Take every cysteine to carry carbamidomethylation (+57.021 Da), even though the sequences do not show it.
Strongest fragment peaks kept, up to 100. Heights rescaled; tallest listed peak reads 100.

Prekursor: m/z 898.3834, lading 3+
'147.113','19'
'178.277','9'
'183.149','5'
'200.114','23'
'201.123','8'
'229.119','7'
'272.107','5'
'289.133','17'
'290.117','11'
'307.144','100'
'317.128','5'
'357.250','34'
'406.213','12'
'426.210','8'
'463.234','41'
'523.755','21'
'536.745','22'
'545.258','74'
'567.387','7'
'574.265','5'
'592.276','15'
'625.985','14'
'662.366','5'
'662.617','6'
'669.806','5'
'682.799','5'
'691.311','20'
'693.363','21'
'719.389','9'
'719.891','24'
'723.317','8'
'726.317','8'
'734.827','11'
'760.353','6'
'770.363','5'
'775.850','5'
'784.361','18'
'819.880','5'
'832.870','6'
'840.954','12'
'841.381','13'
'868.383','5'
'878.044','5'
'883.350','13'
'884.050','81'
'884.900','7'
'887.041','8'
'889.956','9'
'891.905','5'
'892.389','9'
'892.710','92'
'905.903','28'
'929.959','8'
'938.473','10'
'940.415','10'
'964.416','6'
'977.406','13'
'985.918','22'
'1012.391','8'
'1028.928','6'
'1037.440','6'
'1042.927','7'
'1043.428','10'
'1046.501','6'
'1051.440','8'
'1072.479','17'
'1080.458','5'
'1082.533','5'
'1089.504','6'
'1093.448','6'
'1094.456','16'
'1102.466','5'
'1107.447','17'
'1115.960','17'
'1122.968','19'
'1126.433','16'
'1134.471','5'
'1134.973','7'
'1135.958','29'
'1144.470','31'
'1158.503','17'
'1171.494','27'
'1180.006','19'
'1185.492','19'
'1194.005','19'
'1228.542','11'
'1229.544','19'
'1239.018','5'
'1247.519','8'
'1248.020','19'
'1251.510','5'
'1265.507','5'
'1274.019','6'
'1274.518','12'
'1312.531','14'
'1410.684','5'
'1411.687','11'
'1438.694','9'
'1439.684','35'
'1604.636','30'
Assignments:
147.113,y1
200.114,b1
289.133,y2-H2O
290.117,y2-NH3
307.144,y2
317.128,internal-GVC
406.213,y3
426.210,b3
463.234,y4
536.745,b9-NH3 2+
545.258,b9 2+
574.265,y5-H2O
592.276,y5
682.799,b11-NH3 2+
691.311,b11 2+
723.317,y6
726.317,b12-NH3 2+
734.827,b12 2+
775.850,b13-NH3 2+
784.361,b13 2+
832.870,b14-NH3 2+
841.381,b14 2+
883.350,y7
892.389,precursor-H2O 3+
892.710,precursor-NH3 3+
905.903,b15 2+
985.918,b16 2+
1012.391,y8
1042.927,b17-NH3 2+
1043.428,b17-NH3 2+ M+1
1051.440,b17 2+
1072.479,b9-NH3
1089.504,b9
1107.447,b18-NH3 2+
1115.960,b18 2+
1126.433,y9
1134.471,y19 2+
1134.973,y19 2+ M+1
1135.958,b19-NH3 2+
1144.470,b19 2+
1185.492,b20-NH3 2+
1194.005,b20 2+
1239.018,y21-NH3 2+
1247.519,y21 2+
1248.020,y21 2+ M+1
1265.507,b21-NH3 2+
1274.019,b21 2+
1274.518,b21 2+ M+1
1312.531,y11
1604.636,y13
Assignment: (carb)-RPEGRTYADYESVNECMEGVCK, 70%
Precursor neutral mass: 2692.128 Da

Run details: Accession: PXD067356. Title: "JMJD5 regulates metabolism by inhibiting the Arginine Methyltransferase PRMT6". Species listed for the study: Homo sapiens and Mus musculus. PAC digest on HILIC beads (KingFisher) with trypsin; nanoLC on 25 cm Aurora C18 column, 70 min gradient; Orbitrap Fusion Lumos, DIA mode (45 windows). The proteins had been digested by trypsin. Fragmentation by HCD; spectra measured on Orbitrap Fusion Lumos.